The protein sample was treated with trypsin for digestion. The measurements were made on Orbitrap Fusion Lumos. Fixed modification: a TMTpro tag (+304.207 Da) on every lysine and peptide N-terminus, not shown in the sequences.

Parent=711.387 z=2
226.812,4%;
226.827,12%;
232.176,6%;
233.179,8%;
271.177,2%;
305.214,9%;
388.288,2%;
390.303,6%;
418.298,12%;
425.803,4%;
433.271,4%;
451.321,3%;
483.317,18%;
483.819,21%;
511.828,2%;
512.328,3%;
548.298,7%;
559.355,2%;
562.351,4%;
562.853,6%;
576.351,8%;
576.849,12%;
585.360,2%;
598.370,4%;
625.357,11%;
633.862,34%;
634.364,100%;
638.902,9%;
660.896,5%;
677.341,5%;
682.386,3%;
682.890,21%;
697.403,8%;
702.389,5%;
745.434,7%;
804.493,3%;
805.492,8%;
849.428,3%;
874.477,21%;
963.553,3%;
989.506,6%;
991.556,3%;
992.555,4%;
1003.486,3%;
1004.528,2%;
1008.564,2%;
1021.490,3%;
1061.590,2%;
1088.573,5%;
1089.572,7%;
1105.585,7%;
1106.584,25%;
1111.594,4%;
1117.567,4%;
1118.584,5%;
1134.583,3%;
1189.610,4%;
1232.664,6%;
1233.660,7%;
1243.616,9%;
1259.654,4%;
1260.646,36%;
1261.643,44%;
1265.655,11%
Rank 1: QN[+0.9840]EWGTLLR [0.80]
Peaks accounted for: 271.177 (y2-NH3+); 305.214 (whole tag); 433.271 (b1+); 548.298 (b2+); 559.355 (y5+); 677.341 (b3+); 702.389 (prec-H2O++); 745.434 (y6+); 874.477 (y7+); 989.506 (y8+); 1003.486 (b6-H2O+); 1021.490 (b6+); 1106.584 (a7+); 1134.583 (b7+)